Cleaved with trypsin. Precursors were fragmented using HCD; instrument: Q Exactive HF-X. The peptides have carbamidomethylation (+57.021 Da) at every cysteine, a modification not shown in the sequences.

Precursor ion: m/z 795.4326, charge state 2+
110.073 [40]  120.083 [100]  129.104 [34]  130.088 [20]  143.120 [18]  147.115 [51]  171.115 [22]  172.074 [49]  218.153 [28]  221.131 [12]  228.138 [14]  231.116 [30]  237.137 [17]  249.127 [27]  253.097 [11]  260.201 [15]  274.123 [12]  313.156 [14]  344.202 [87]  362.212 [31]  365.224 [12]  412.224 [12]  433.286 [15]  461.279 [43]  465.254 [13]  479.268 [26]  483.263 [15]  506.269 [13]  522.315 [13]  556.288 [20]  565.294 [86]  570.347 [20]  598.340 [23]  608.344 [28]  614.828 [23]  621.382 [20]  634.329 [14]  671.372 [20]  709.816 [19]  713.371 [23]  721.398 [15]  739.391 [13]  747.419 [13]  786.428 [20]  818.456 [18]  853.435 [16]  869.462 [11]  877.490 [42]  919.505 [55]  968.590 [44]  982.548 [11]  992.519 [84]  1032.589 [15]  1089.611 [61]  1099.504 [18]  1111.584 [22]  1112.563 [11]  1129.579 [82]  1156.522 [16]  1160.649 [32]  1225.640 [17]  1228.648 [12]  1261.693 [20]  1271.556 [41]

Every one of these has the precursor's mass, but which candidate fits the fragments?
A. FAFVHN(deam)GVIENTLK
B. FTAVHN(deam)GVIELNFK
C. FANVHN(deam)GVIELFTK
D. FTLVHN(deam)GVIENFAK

FTLVHN(deam)GVIENFAK (D). Matched b and y fragment ions: 3 for A, 4 for B, 1 for C and 21 for D.

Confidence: 0.99
Interpreted peaks: immonium F = 120.083 | b3-H2O = 344.202 | y10^2 = 565.294 | y9 = 992.519 | y10 = 1129.579 | y1 = 147.115 | b4 = 461.279 | y8 = 877.490 | immonium H = 110.073 | y1-H2O = 129.104 | b3 = 362.212 | b2-H2O = 231.116 | y2 = 218.153 | b2 = 249.127 | y4 = 479.268 | b5 = 598.340 | y11^2 = 614.828 | b6 = 713.371 | b10 = 1111.584 | y10-H2O^2 = 556.288 | a5 = 570.347 | y1-NH3 = 130.088 | y12^2 = 671.372 | precursor-H2O^2 = 786.428 | internal VH = 237.137 | b11 = 1225.640 | a4 = 433.286 | y6 = 721.398 | b9-NH3^2 = 483.263 | internal LVHN(deam) = 465.254 | y3 = 365.224 | a2 = 221.131 | y11 = 1228.648 | internal HN(deam) = 253.097 | b8 = 869.462 | b9 = 982.548